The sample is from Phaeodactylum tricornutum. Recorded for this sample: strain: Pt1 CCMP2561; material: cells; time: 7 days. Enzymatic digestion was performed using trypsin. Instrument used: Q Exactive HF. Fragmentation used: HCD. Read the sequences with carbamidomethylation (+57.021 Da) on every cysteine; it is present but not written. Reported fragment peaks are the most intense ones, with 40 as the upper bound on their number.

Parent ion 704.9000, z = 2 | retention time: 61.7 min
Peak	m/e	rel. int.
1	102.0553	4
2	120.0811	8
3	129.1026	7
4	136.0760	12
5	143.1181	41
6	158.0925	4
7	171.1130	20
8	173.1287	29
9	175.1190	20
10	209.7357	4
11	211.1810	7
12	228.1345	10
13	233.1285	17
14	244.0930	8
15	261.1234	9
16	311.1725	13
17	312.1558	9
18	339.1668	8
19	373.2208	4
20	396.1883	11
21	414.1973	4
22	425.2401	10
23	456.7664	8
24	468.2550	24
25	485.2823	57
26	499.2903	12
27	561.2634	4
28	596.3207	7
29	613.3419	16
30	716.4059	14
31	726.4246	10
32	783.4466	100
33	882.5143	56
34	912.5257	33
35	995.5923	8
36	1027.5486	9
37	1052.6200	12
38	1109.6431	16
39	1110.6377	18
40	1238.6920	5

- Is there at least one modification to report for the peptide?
  Modifications to report: none.

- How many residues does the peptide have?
  Number of residues: 15.

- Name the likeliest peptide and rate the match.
  1. GLEGGLVGLQPGGVR (0.99)

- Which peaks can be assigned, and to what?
  imm. E	102.06
a2	143.12
y1-NH3	158.09
b2	171.11
y1	175.12
internal GGL	228.13
internal EGG	244.09
internal PGGV	311.17
b4-H2O	339.17
b5-H2O	396.19
b5	414.20
y5-NH3	468.26
y5	485.28
y6-NH3	596.32
y6	613.34
y7	726.42
y8	783.45
y9	882.51
y10	995.59
y11	1052.62
y12	1109.64
y12 isotope	1110.64
y13	1238.69

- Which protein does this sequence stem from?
  peptidylprolyl isomerase (PTTT1_LOCUS14884, A0A8J9S3Z4), residues 78 to 92.

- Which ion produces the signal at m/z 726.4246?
  The ion observed at m/z 726.4246 is y7. It represents the last 7 residues (LQPGGVR), charge 1+.